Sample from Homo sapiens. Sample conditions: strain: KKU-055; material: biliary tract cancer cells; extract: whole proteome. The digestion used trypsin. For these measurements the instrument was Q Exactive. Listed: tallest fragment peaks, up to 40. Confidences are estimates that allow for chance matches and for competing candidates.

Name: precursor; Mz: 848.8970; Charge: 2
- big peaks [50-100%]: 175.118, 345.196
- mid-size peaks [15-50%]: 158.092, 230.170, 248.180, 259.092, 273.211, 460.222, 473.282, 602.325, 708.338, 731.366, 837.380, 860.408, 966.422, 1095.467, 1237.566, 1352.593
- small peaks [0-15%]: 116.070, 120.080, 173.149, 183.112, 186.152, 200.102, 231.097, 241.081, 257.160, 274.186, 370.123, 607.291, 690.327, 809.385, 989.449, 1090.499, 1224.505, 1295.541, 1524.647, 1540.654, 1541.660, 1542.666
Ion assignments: 175.118 is y1 +R, 274.186 is y2 +V, 473.282 is y4 +AQ, 602.325 is y5 +E, 731.366 is y6 +E, 860.408 is y7 +E, 989.449 is y8 +E, 1090.499 is y9 +T, 1237.566 is y10 +F, 1352.593 is y11 +D, 345.196 is b1 +(tmt)-N(deam), 460.222 is b2 +D, 607.291 is b3 +F, 708.338 is b4 +T, 837.380 is b5 +E, 966.422 is b6 +E, 1095.467 is b7 +E, 1224.505 is b8 +E, 1295.541 is b9 +A, 158.092 is y1-17, 257.160 is y2-17, 690.327 is b4-18, 809.385 is a5, 200.102 is int. AQ, 231.097 is int. TE, 241.081 is int. EE-18, 259.092 is int. EE, 120.080 is imm(F), 230.170 is whole tag
Suggested sequence: (tmt)-N(deam)DFTEEEEAQVR, 99%
Modified residues: a TMT 6/10/11-plex tag on the N-terminus and deamidation on N1
Elemental formula: C68[13C]4H110N17[15N]O29
Calculated monoisotopic mass: 1695.7791 Da
Share of listed intensity explained: 80%
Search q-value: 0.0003
Protein: S-phase kinase-associated protein 1 (SKP1, P63208)
Position in protein: 143-154
Taxon: Homo sapiens
Residues whose order the peaks leave open: none